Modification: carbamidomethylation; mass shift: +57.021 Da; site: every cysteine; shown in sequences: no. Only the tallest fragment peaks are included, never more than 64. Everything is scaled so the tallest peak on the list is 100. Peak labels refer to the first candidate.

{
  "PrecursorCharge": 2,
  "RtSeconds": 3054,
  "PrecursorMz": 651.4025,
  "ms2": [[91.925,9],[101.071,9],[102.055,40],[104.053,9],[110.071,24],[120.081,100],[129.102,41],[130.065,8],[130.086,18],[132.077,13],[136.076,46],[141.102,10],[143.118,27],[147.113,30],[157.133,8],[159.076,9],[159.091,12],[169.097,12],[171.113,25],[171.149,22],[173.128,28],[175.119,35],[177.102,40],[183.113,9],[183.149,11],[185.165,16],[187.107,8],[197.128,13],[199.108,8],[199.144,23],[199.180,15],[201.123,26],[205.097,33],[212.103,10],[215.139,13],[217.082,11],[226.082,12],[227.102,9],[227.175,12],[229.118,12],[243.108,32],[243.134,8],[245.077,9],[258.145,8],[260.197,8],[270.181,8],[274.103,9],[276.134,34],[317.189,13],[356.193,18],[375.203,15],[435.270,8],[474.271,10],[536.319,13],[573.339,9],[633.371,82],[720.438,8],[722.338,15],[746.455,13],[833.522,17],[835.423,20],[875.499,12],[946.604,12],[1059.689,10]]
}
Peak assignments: 175.119 is y1, 435.270 is y3, 536.319 is y4, 720.438 is y6, 833.522 is y7, 946.604 is y8, 1059.689 is y9, 243.108 is b2, 356.193 is b3, 226.082 is b2-NH3, 101.071 is imm. Q, 120.081 is imm. F
Ranking:
#1 NQIIIAITLFR (confidence 99%)
Modifications: none; Theoretical neutral mass: 1300.7867 Da; Mass error: +2.9 ppm; Bond coverage: 7 of 10; Source protein: Toxic anion resistance family protein (Cst_c05840, L7VM90); Residues: 264-274; Taxon: Thermoclostridium stercorarium; Precursor neutral mass: 1300.790 Da; Residues whose order the peaks leave open: N1-Q2, A6-I7, L9-F10
Likely interfering peptide: GFAVVVVSEGAVLDESMLK/3 at m/z 650.68, with 147.113 is y1, 205.097 is b2, 260.197 is y2, 276.134 is b3, 375.203 is b4, 474.271 is b5, 573.339 is b6, 722.338 is y6, 835.423 is y7

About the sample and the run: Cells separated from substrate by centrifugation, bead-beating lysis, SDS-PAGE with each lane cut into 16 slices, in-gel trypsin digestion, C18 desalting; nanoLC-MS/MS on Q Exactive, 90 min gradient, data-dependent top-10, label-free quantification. The sample: organism: SEM1b microbial consortium (Ruminiclostridium thermocellum, Coprothermobacter proteolyticus, Methanothermobacter thermautotrophicus and others); material: cells from culture; medium: spruce cellulose medium; time: 13 h. The digest was prepared with trypsin. MS/MS on Q Exactive, fragmentation by HCD.